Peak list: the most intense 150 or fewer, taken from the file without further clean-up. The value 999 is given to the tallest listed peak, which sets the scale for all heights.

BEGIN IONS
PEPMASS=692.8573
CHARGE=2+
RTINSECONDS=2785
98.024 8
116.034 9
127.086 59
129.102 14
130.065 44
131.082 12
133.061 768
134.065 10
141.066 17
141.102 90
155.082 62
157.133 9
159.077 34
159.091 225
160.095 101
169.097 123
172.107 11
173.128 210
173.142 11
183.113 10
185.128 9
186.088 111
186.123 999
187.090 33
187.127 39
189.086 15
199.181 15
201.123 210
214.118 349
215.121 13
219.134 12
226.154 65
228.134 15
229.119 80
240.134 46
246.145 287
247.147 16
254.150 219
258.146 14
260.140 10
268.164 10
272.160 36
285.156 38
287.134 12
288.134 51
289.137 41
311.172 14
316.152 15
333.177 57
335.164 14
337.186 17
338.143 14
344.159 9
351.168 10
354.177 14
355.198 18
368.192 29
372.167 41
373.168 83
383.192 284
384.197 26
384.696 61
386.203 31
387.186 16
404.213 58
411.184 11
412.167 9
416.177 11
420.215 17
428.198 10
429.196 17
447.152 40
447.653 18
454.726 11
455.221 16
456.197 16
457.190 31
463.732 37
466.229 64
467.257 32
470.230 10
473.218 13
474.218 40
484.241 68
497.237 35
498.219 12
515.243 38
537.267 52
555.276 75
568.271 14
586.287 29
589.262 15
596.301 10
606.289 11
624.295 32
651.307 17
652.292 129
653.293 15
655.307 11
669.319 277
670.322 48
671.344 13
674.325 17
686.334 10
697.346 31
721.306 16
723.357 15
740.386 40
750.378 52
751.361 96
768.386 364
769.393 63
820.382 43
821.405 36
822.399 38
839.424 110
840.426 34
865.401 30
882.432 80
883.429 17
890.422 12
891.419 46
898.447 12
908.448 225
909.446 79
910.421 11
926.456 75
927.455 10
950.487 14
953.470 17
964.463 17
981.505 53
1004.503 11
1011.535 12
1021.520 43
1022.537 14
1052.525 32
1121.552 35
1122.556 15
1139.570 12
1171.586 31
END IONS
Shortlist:
- NVPGVETANVASLN - 99%
Elemental formula: C58H97N17O22 | Monoisotopic mass: 1383.6994 Da | Matched intensity: 63% | Bonds covered: 12 of 13 | Measured neutral mass: 1383.700 Da | Termini: one end was not made by the enzyme | Residues the ladder does not order: N1-V2
What each peak is: y1-NH3 at 116.034, internal-PG-CO at 127.086, internal-AS-CO at 131.082, y1 at 133.061, y1 isotope at 134.065, internal-AS-H2O at 141.066, internal-PG at 155.082, internal-AS at 159.077, internal-SL-CO at 173.128, internal-SL-H2O at 183.113, internal-AN at 186.088, a2 at 186.123, internal-AN isotope at 187.090, a2 isotope at 187.127, internal-SL at 201.123, b2 at 214.118, b2 isotope at 215.121, y2-H2O at 228.134, y2-NH3 at 229.119, internal-VAS-H2O at 240.134, y2 at 246.145, y2 isotope at 247.147, internal-VPG at 254.150, internal-VAS at 258.146, internal-ASL at 272.160, internal-ANV at 285.156, internal-TAN at 287.134, b3 at 311.172, y3-NH3 at 316.152, y3 at 333.177, b4-NH3 at 351.168, b4 at 368.192, internal-PGVE at 383.192, internal-PGVE isotope at 384.197, y4-H2O at 386.203, y4-NH3 at 387.186, y4 at 404.213, internal-ETAN at 416.177, b5 at 467.257, internal-PGVET at 484.241, internal-PGVETA at 555.276, b6 at 596.301, y7-NH3 at 671.344, b7 at 697.346, b8-H2O at 750.378, b8-NH3 at 751.361, b8 at 768.386, b8 isotope at 769.393, b9-NH3 at 865.401, b9 at 882.432, b9 isotope at 883.429, b10-NH3 at 964.463, b10 at 981.505, b11 at 1052.525, b12-H2O at 1121.552, b12-H2O isotope at 1122.556, b12 at 1139.570, y12 at 1171.586

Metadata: The sample is from Saccharomyces cerevisiae. IgG affinity purification of protein A-tagged NAT subunits with ribosomes; overnight trypsin digestion; nanoLC C18 50 cm column, 98 min gradient; Q Exactive Plus, positive mode, Top20 data-dependent HCD. Sample conditions: strain: BY4741; material: cells; genotype: ARD1-protein A tagged; treatment: bait Ard1p (NatA); extract: IgG affinity purification of translating ribosomes (sel-TRAP). Proteolysis was carried out with trypsin. Peptide fragmentation: HCD.